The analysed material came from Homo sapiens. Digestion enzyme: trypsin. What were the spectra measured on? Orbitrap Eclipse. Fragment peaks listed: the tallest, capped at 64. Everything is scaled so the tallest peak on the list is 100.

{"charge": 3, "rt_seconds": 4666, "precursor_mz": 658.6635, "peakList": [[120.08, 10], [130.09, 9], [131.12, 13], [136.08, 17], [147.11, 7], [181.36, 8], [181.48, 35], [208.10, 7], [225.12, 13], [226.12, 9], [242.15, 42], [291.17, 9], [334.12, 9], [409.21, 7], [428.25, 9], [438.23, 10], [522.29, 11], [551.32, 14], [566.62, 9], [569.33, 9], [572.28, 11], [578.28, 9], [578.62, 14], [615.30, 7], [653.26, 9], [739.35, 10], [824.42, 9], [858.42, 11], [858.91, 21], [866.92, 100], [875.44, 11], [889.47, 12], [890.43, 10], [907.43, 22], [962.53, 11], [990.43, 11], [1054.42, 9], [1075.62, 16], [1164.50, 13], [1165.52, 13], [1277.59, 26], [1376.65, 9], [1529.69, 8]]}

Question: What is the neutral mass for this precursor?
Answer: The neutral mass is 1972.969 Da, from (m/z − 1.00728) × 3.

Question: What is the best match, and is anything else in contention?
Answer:
1. IQPGTTVLNC(cam)SHDFLSGK (prob. 0.99)

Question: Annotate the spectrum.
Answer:
m/z 147.11: y1
m/z 291.17: y3
m/z 551.32: y5
m/z 890.43: y8
m/z 1164.50: y10
m/z 1277.59: y11
m/z 1376.65: y12
m/z 739.35: y13^2+
m/z 866.92: y16^2+
m/z 578.28: y16^3+
m/z 242.15: b2
m/z 130.09: y1-17
m/z 225.12: b2-17
m/z 226.12: int QP
m/z 428.25: int TVLN
m/z 569.33: int PGTTVL
m/z 120.08: Imm-F